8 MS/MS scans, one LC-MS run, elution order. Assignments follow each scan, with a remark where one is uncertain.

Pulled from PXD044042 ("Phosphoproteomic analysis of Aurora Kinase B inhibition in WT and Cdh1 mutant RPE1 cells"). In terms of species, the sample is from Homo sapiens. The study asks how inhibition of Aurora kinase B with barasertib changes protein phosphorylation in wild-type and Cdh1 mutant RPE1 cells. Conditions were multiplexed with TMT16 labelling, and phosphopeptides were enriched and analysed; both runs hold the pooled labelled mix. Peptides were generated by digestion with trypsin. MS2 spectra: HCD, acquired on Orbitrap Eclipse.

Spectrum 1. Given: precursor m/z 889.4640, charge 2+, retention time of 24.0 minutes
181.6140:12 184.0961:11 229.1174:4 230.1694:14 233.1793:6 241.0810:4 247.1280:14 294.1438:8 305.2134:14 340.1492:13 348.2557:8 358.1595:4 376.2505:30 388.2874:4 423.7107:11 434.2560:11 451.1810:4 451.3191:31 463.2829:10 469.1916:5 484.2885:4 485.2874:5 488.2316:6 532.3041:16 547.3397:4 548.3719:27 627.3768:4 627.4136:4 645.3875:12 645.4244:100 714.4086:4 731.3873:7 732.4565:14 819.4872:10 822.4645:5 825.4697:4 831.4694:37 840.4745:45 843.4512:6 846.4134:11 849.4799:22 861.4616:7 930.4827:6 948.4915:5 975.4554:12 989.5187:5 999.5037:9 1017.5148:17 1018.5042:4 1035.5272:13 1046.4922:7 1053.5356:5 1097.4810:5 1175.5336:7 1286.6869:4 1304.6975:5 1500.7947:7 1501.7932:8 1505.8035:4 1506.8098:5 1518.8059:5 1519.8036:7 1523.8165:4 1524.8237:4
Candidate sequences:
1) [+304.2071]-ASS[+79.9663]LSESSPPK[+304.2071] (confidence 0.80)
2) [+304.2071]-ASSLS[+79.9663]ESSPPK[+304.2071] (confidence 0.15)
These differ only in where the modification sits.
Protein match: LIM domain and actin-binding protein 1 (LIMA1, Q9UHB6); Position in protein: 367-377; Taxon: Homo sapiens
Ion assignments, assuming the first:
181.6140 12 ?
184.0961 11 ?
229.1174 4 ?
230.1694 14 ?
233.1793 6 ?
241.0810 4 ?
247.1280 14 ?
294.1438 8 ?
305.2134 14 intact tag
340.1492 13 ?
348.2557 8 a1
358.1595 4 ?
376.2505 30 b1
388.2874 4 ?
423.7107 11 ?
434.2560 11 ?
451.1810 4 ?
451.3191 31 y1
463.2829 10 b2
469.1916 5 ?
484.2885 4 ?
485.2874 5 ?
488.2316 6 ?
532.3041 16 b3-H3PO4
547.3397 4 ?
548.3719 27 y2
627.3768 4 ?
627.4136 4 y3-H2O
645.3875 12 b4-H3PO4
645.4244 100 y3
714.4086 4 ?
731.3873 7 ?
732.4565 14 y4
819.4872 10 y5
822.4645 5 ?
825.4697 4 ?
831.4694 37 ?
840.4745 45 parent-H3PO4++
843.4512 6 ?
846.4134 11 ?
849.4799 22 ?
861.4616 7 b6-H3PO4
930.4827 6 ?
948.4915 5 b7-H3PO4
975.4554 12 ?
989.5187 5 ?
999.5037 9 ?
1017.5148 17 ?
1018.5042 4 ?
1035.5272 13 b8-H3PO4
1046.4922 7 ?
1053.5356 5 ?
1097.4810 5 ?
1175.5336 7 ?
1286.6869 4 ?
1304.6975 5 y10-H3PO4
1500.7947 7 ?
1501.7932 8 ?
1505.8035 4 ?
1506.8098 5 ?
1518.8059 5 ?
1519.8036 7 ?
1523.8165 4 ?
1524.8237 4 ?

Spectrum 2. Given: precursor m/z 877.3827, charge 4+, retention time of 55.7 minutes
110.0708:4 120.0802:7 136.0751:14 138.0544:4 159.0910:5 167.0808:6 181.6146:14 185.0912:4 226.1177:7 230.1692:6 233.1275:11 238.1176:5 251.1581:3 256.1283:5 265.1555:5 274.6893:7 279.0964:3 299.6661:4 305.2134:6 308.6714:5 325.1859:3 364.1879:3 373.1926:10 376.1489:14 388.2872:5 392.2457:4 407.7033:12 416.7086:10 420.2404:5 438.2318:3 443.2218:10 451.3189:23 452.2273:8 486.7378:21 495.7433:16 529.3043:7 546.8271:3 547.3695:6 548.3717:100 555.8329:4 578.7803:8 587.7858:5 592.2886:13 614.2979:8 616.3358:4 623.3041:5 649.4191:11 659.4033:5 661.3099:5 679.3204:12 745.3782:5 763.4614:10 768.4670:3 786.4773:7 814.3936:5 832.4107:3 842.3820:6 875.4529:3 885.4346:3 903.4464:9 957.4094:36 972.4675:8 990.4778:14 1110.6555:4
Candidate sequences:
1) [+304.2071]-DGDSYDPYDFS[+79.9663]DTEEEM[+15.9949]PQVHTPK[+304.2071] (confidence 0.45)
2) [+304.2071]-DGDSYDPY[+79.9663]DFSDTEEEM[+15.9949]PQVHTPK[+304.2071] (confidence 0.25)
3) [+304.2071]-DGDSYDPYDFSDT[+79.9663]EEEM[+15.9949]PQVHTPK[+304.2071] (confidence 0.20)
These differ only in where the modification sits.
Protein match: DNA replication licensing factor MCM3 (MCM3, P25205); Position in protein: 701-724; Taxon: Homo sapiens
Ion assignments, assuming the first:
110.0708 4 immonium H
120.0802 7 immonium F
136.0751 14 immonium Y
138.0544 4 ?
159.0910 5 ?
167.0808 6 ?
181.6146 14 ?
185.0912 4 ?
226.1177 7 int. PQ
230.1692 6 ?
233.1275 11 ?
238.1176 5 ?
251.1581 3 ?
256.1283 5 ?
265.1555 5 ?
274.6893 7 y2++
279.0964 3 int. YD
299.6661 4 ?
305.2134 6 intact tag
308.6714 5 ?
325.1859 3 int. PQV
364.1879 3 ?
373.1926 10 ?
376.1489 14 int. YDP
388.2872 5 ?
392.2457 4 a1
407.7033 12 ?
416.7086 10 ?
420.2404 5 b1
438.2318 3 ?
443.2218 10 ?
451.3189 23 y1
452.2273 8 ?
486.7378 21 ?
495.7433 16 ?
529.3043 7 ?
546.8271 3 y7-H2O++
547.3695 6 ?
548.3717 100 y2
555.8329 4 y7++
578.7803 8 ?
587.7858 5 ?
592.2886 13 b3
614.2979 8 ?
616.3358 4 ?
623.3041 5 ?
649.4191 11 y3
659.4033 5 ?
661.3099 5 b4-H2O
679.3204 12 b4
745.3782 5 ?
763.4614 10 ?
768.4670 3 y4-H2O
786.4773 7 y4
814.3936 5 y11-NH3++
832.4107 3 ?
842.3820 6 b5
875.4529 3 ?
885.4346 3 ?
903.4464 9 ?
957.4094 36 b6
972.4675 8 ?
990.4778 14 ?
1110.6555 4 y7

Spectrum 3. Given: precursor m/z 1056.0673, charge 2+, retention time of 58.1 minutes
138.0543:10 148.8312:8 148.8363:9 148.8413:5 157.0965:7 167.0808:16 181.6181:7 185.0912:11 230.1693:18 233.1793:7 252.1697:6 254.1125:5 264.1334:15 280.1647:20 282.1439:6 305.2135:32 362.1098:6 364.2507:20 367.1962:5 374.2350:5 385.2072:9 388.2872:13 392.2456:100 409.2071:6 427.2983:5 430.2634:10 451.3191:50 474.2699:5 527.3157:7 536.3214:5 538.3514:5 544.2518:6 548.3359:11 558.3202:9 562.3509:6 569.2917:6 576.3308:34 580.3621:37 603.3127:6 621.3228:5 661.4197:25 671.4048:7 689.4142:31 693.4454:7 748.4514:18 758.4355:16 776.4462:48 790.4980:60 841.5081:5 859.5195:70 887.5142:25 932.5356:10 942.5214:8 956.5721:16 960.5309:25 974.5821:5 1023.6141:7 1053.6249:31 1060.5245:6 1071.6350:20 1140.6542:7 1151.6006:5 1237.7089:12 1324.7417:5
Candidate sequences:
1) [+304.2071]-SPSLSPSPPS[+79.9663]PLEK[+304.2071] (confidence 0.95)
2) [+304.2071]-SPSLSPS[+79.9663]PPSPLEK[+304.2071] (confidence 0.05)
These differ only in where the modification sits.
Formula: C79[13C]14H154N17[15N]4O31P; Protein match: Microtubule-associated protein 1B (MAP1B, P46821); Position in protein: 1256-1269; Taxon: Homo sapiens
Ion assignments, assuming the first:
138.0543 10 ?
148.8312 8 ?
148.8363 9 ?
148.8413 5 ?
157.0965 7 int. PS-CO
167.0808 16 int. PS-H2O
181.6181 7 ?
185.0912 11 int. PS
230.1693 18 ?
233.1793 7 ?
252.1697 6 ?
254.1125 5 ?
264.1334 15 int. PSP-H2O
280.1647 20 ?
282.1439 6 int. PSP
305.2135 32 intact tag
362.1098 6 int. PPS[+79.9663]
364.2507 20 a1
367.1962 5 ?
374.2350 5 ?
385.2072 9 int. PSLS
388.2872 13 ?
392.2456 100 b1
409.2071 6 ?
427.2983 5 ?
430.2634 10 ?
451.3191 50 y1
474.2699 5 ?
527.3157 7 y7-H3PO4++
536.3214 5 ?
538.3514 5 ?
544.2518 6 ?
548.3359 11 a3
558.3202 9 b3-H2O
562.3509 6 y2-H2O
569.2917 6 int. PSLSPS
576.3308 34 b3
580.3621 37 y2
603.3127 6 ?
621.3228 5 ?
661.4197 25 a4
671.4048 7 b4-H2O
689.4142 31 b4
693.4454 7 y3
748.4514 18 a5
758.4355 16 b5-H2O
776.4462 48 b5
790.4980 60 y4
841.5081 5 ?
859.5195 70 y5-H3PO4
887.5142 25 ?
932.5356 10 a7
942.5214 8 b7-H2O
956.5721 16 y6-H3PO4
960.5309 25 b7
974.5821 5 ?
1023.6141 7 ?
1053.6249 31 y7-H3PO4
1060.5245 6 ?
1071.6350 20 ?
1140.6542 7 y8-H3PO4
1151.6006 5 y7
1237.7089 12 y9-H3PO4
1324.7417 5 y10-H3PO4

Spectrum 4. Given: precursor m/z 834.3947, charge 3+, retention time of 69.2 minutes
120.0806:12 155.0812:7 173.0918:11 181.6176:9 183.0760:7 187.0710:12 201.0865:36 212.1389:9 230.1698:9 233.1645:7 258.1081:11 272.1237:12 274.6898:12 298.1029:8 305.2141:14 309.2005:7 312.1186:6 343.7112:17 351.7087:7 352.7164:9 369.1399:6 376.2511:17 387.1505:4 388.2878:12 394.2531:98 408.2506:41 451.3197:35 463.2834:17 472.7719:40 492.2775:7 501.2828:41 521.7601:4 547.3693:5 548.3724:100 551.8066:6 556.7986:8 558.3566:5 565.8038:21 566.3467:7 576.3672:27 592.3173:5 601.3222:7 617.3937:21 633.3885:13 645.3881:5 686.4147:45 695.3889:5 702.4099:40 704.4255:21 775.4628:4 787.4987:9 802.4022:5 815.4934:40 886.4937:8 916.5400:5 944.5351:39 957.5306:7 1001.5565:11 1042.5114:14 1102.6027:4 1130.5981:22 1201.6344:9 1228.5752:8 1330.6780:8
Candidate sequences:
1) [+304.2071]-ASLGS[+79.9663]LEGEAEAEASS[+79.9663]PK[+304.2071] (confidence 0.98)
Formula: C87[13C]14H169N21[15N]4O43P2; Protein match: Neuroblast differentiation-associated protein AHNAK (AHNAK, Q09666); Position in protein: 5748-5765; Taxon: Homo sapiens
Ion assignments:
120.0806 12 ?
155.0812 7 ?
173.0918 11 int. EA-CO
181.6176 9 ?
183.0760 7 int. EA-H2O
187.0710 12 int. EG
201.0865 36 int. EA
212.1389 9 ?
230.1698 9 ?
233.1645 7 ?
258.1081 11 int. GEA
272.1237 12 int. AEA
274.6898 12 y2++
298.1029 8 ?
305.2141 14 intact tag
309.2005 7 y3-H3PO4++
312.1186 6 ?
343.7112 17 ?
351.7087 7 ?
352.7164 9 y4-H3PO4++
369.1399 6 ?
376.2511 17 b1
387.1505 4 int. EGEA
388.2878 12 ?
394.2531 98 ?
408.2506 41 ?
451.3197 35 y1
463.2834 17 b2
472.7719 40 ?
492.2775 7 ?
501.2828 41 ?
521.7601 4 ?
547.3693 5 ?
548.3724 100 y2
551.8066 6 ?
556.7986 8 ?
558.3566 5 b3-H2O
565.8038 21 ?
566.3467 7 ?
576.3672 27 b3
592.3173 5 ?
601.3222 7 ?
617.3937 21 y3-H3PO4
633.3885 13 b4
645.3881 5 ?
686.4147 45 ?
695.3889 5 ?
702.4099 40 b5-H3PO4
704.4255 21 y4-H3PO4
775.4628 4 y5-H3PO4
787.4987 9 ?
802.4022 5 y4
815.4934 40 b6-H3PO4
886.4937 8 ?
916.5400 5 ?
944.5351 39 b7-H3PO4
957.5306 7 ?
1001.5565 11 b8-H3PO4
1042.5114 14 b7
1102.6027 4 ?
1130.5981 22 b9-H3PO4
1201.6344 9 b10-H3PO4
1228.5752 8 b9
1330.6780 8 b11-H3PO4

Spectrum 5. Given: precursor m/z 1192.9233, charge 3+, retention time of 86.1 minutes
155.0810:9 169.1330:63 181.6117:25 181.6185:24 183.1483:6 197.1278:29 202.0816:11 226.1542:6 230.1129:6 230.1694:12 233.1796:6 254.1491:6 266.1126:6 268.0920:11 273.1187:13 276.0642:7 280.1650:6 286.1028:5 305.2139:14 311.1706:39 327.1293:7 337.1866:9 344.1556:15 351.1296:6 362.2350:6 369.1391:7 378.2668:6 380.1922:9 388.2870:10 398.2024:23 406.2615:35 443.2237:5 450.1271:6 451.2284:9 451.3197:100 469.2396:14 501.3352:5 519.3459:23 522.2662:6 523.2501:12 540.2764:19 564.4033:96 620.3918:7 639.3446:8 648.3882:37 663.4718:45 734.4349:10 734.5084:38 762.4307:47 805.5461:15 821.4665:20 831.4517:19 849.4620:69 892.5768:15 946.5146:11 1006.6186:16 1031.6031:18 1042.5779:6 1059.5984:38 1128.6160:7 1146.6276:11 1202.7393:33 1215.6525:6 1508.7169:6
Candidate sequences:
1) [+304.2071]-TLENSPISSC[+57.0215]DTS[+79.9663]DTEGPVPVNSAAVLK[+304.2071] (confidence 0.40)
2) [+304.2071]-TLENSPISSC[+57.0215]DTSDT[+79.9663]EGPVPVNSAAVLK[+304.2071] (confidence 0.25)
3) [+304.2071]-TLENSPISSC[+57.0215]DT[+79.9663]SDTEGPVPVNSAAVLK[+304.2071] (confidence 0.20)
4) [+304.2071]-TLENSPISS[+79.9663]C[+57.0215]DTSDTEGPVPVNSAAVLK[+304.2071] (confidence 0.10)
These differ only in where the modification sits.
Protein match: Actin filament-associated protein 1 (AFAP1, Q8N556); Position in protein: 675-702; Taxon: Homo sapiens
Ion assignments, assuming the first:
155.0810 9 int. GP
169.1330 63 int. PV-CO
181.6117 25 ?
181.6185 24 ?
183.1483 6 ?
197.1278 29 int. PV
202.0816 11 int. NS
226.1542 6 ?
230.1129 6 int. SAA
230.1694 12 ?
233.1796 6 ?
254.1491 6 int. GPV
266.1126 6 ?
268.0920 11 ?
273.1187 13 int. NSA
276.0642 7 int. C[+57.0215]D
280.1650 6 ?
286.1028 5 ?
305.2139 14 intact tag
311.1706 39 int. PVN
327.1293 7 ?
337.1866 9 ?
344.1556 15 int. NSAA
351.1296 6 ?
362.2350 6 ?
369.1391 7 ?
378.2668 6 a1
380.1922 9 ?
388.2870 10 ?
398.2024 23 int. PVNS
406.2615 35 b1
443.2237 5 ?
450.1271 6 int. SSC[+57.0215]D
451.2284 9 ?
451.3197 100 y1
469.2396 14 int. PVNSA
501.3352 5 b2-H2O
519.3459 23 b2
522.2662 6 ?
523.2501 12 ?
540.2764 19 int. PVNSAA
564.4033 96 y2
620.3918 7 a3
639.3446 8 ?
648.3882 37 b3
663.4718 45 y3
734.4349 10 a4
734.5084 38 y4
762.4307 47 b4
805.5461 15 y5
821.4665 20 a5
831.4517 19 b5-H2O
849.4620 69 b5
892.5768 15 y6
946.5146 11 b6
1006.6186 16 y7
1031.6031 18 a7
1042.5779 6 b7-NH3
1059.5984 38 b7
1128.6160 7 b8-H2O
1146.6276 11 b8
1202.7393 33 y9
1215.6525 6 b9-H2O
1508.7169 6 b11

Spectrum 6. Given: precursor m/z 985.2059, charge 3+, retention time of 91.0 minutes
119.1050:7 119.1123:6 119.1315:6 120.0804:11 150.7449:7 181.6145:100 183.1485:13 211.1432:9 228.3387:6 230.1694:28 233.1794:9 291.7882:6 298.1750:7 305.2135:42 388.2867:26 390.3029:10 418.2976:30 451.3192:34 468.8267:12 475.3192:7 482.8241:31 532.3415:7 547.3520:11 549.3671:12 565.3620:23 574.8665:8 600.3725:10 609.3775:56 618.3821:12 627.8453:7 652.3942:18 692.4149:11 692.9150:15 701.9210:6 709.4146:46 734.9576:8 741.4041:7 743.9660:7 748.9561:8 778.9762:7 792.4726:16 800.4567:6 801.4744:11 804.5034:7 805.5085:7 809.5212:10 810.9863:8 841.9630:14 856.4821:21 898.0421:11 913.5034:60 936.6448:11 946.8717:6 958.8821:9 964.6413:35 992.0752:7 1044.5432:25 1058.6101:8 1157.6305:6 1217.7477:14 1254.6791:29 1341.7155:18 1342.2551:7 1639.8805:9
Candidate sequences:
1) [+304.2071]-LGGK[+304.2071]PSS[+79.9663]PSLSPLMGFGSNK[+304.2071] (confidence 0.90)
Formula: C110[13C]21H217N26[15N]6O39PS; Protein match: Partitioning defective 3 homolog B (PARD3B, Q8TEW8); Position in protein: 358-377; Taxon: Homo sapiens
Ion assignments:
119.1050 7 ?
119.1123 6 ?
119.1315 6 ?
120.0804 11 immonium F
150.7449 7 ?
181.6145 100 ?
183.1485 13 int. PL-CO
211.1432 9 int. PL
228.3387 6 ?
230.1694 28 ?
233.1794 9 ?
291.7882 6 ?
298.1750 7 int. PSL
305.2135 42 intact tag
388.2867 26 ?
390.3029 10 a1
418.2976 30 b1
451.3192 34 y1
468.8267 12 ?
475.3192 7 b2
482.8241 31 b4++
532.3415 7 b3
547.3520 11 y2-H2O
549.3671 12 ?
565.3620 23 y2
574.8665 8 b6++
600.3725 10 ?
609.3775 56 b7-H3PO4++
618.3821 12 ?
627.8453 7 y9++
652.3942 18 y3
692.4149 11 ?
692.9150 15 ?
701.9210 6 ?
709.4146 46 y4
734.9576 8 ?
741.4041 7 b9-H2O++
743.9660 7 ?
748.9561 8 ?
778.9762 7 ?
792.4726 16 ?
800.4567 6 ?
801.4744 11 b11-H3PO4++
804.5034 7 ?
805.5085 7 ?
809.5212 10 ?
810.9863 8 ?
841.9630 14 ?
856.4821 21 y5
898.0421 11 ?
913.5034 60 y6
936.6448 11 a4
946.8717 6 ?
958.8821 9 ?
964.6413 35 b4
992.0752 7 ?
1044.5432 25 y7
1058.6101 8 ?
1157.6305 6 y8
1217.7477 14 b7-H3PO4
1254.6791 29 y9
1341.7155 18 y10
1342.2551 7 ?
1639.8805 9 ?

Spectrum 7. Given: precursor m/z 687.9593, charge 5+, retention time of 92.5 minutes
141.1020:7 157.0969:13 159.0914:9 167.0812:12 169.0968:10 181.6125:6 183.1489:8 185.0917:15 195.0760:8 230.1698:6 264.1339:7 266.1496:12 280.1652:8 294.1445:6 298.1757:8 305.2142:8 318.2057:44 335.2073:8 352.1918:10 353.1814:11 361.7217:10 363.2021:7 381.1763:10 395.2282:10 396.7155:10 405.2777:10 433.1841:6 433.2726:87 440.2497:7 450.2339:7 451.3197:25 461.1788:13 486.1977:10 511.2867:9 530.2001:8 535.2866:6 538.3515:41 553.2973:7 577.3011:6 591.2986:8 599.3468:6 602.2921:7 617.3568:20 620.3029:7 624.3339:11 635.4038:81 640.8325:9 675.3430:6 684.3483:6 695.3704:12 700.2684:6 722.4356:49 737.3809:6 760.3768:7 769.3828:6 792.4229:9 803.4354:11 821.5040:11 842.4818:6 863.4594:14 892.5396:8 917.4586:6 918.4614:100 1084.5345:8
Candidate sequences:
1) [+304.2071]-QPSWDPS[+79.9663]PVSSTVPAPSPLSAAAVSPSK[+304.2071] (confidence 0.90)
Formula: C138[13C]14H242N33[15N]4O50P; Protein match: Reticulon-4 (RTN4, Q9NQC3); Position in protein: 105-132; Taxon: Homo sapiens
Ion assignments:
141.1020 7 int. PA-CO
157.0969 13 int. PS-CO
159.0914 9 immonium W
167.0812 12 int. PS-H2O
169.0968 10 int. PA
181.6125 6 ?
183.1489 8 ?
185.0917 15 int. PS
195.0760 8 ?
230.1698 6 ?
264.1339 7 ?
266.1496 12 int. PAP
280.1652 8 int. TVP-H2O
294.1445 6 ?
298.1757 8 int. TVP
305.2142 8 intact tag
318.2057 44 y3++
335.2073 8 ?
352.1918 10 ?
353.1814 11 int. PAPS
361.7217 10 y4++
363.2021 7 ?
381.1763 10 ?
395.2282 10 int. PSPL
396.7155 10 ?
405.2777 10 a1
433.1841 6 ?
433.2726 87 b1
440.2497 7 int. PLSAA
450.2339 7 int. PAPSP
451.3197 25 y1
461.1788 13 int. PS[+79.9663]PV
486.1977 10 int. PSWD
511.2867 9 int. PLSAAA
530.2001 8 ?
535.2866 6 ?
538.3515 41 y2
553.2973 7 int. PSPLSA
577.3011 6 ?
591.2986 8 ?
599.3468 6 b3-H2O
602.2921 7 ?
617.3568 20 b3
620.3029 7 ?
624.3339 11 ?
635.4038 81 y3
640.8325 9 ?
675.3430 6 ?
684.3483 6 ?
695.3704 12 ?
700.2684 6 ?
722.4356 49 y4
737.3809 6 ?
760.3768 7 ?
769.3828 6 ?
792.4229 9 ?
803.4354 11 b4
821.5040 11 y5
842.4818 6 y15++
863.4594 14 ?
892.5396 8 y6
917.4586 6 ?
918.4614 100 b5
1084.5345 8 b7-H3PO4

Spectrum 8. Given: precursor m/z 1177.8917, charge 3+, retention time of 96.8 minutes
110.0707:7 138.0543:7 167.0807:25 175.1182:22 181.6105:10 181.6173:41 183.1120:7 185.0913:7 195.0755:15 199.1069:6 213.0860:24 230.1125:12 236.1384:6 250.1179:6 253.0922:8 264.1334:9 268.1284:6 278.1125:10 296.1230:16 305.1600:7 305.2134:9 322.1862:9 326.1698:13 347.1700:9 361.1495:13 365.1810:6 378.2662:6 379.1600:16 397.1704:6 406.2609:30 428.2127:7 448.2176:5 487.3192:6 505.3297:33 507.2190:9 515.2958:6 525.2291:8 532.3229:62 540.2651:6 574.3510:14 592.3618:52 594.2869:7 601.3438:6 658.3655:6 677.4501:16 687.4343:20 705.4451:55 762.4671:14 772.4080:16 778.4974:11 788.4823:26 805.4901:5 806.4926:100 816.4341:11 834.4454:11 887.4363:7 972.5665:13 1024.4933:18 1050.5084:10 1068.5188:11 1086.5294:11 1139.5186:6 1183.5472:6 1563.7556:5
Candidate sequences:
1) [+304.2071]-TVSLTPS[+79.9663]PTTQVETPDLVDHDNTS[+79.9663]PLFR (confidence 0.45)
2) [+304.2071]-TVSLTPS[+79.9663]PTTQVET[+79.9663]PDLVDHDNTSPLFR (confidence 0.20)
3) [+304.2071]-TVSLTPS[+79.9663]PTT[+79.9663]QVETPDLVDHDNTSPLFR (confidence 0.10)
4) [+304.2071]-TVSLTPS[+79.9663]PT[+79.9663]TQVETPDLVDHDNTSPLFR (confidence 0.10)
These differ only in where the modification sits.
Ion assignments, assuming the first:
110.0707 7 immonium H
138.0543 7 ?
167.0807 25 ?
175.1182 22 y1
181.6105 10 ?
181.6173 41 ?
183.1120 7 ?
185.0913 7 int. PD-CO
195.0755 15 ?
199.1069 6 int. TP
213.0860 24 int. PD
230.1125 12 int. TQ
236.1384 6 ?
250.1179 6 ?
253.0922 8 int. DH
264.1334 9 ?
268.1284 6 ?
278.1125 10 ?
296.1230 16 ?
305.1600 7 y2-NH3
305.2134 9 intact tag
322.1862 9 y2
326.1698 13 int. PDL
347.1700 9 ?
361.1495 13 ?
365.1810 6 ?
378.2662 6 a1
379.1600 16 ?
397.1704 6 ?
406.2609 30 b1
428.2127 7 int. PTTQ
448.2176 5 ?
487.3192 6 b2-H2O
505.3297 33 b2
507.2190 9 ?
515.2958 6 y4-NH3
525.2291 8 ?
532.3229 62 y4
540.2651 6 int. PDLVD
574.3510 14 b3-H2O
592.3618 52 b3
594.2869 7 ?
601.3438 6 y5-H3PO4
658.3655 6 ?
677.4501 16 a4
687.4343 20 b4-H2O
705.4451 55 b4
762.4671 14 ?
772.4080 16 ?
778.4974 11 a5
788.4823 26 b5-H2O
805.4901 5 ?
806.4926 100 b5
816.4341 11 y7-H3PO4
834.4454 11 ?
887.4363 7 ?
972.5665 13 b7-H3PO4
1024.4933 18 ?
1050.5084 10 ?
1068.5188 11 y9-H3PO4
1086.5294 11 ?
1139.5186 6 ?
1183.5472 6 y10-H3PO4
1563.7556 5 ?